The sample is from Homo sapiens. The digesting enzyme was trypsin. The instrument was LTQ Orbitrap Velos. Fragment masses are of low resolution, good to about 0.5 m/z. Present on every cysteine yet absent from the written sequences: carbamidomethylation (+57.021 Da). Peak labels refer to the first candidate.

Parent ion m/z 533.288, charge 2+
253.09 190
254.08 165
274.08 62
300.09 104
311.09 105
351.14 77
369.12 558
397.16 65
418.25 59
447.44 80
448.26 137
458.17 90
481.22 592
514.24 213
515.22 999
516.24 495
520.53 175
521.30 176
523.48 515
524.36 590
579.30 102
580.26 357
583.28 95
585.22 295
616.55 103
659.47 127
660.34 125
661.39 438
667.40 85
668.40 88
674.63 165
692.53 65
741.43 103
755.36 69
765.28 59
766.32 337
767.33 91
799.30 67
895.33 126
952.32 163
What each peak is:
311.09  y_2 +CK[+4.0251]
481.22  y_4 +GL
580.26  y_5 +V
766.32  y_6 +W
895.33  y_7 +E
448.26  y_7²⁺
952.32  y_8 +G
300.09  b_3 +LGE
585.22  b_5 +WV
755.36  b_7 +GL
458.17  a_4
524.36  parent-H2O²⁺
767.33  y_6+i
Shortlist:
- LGEWVGLCK[+4.0251] [99%]
Mods: a SILAC label on K9; Calculated monoisotopic mass: 1064.5627 Da; Bond coverage: 6 of 8; Protein match: Small ribosomal subunit protein eS12 (RPS12, P25398); Taxon: Homo sapiens; Precursor neutral mass: 1064.561 Da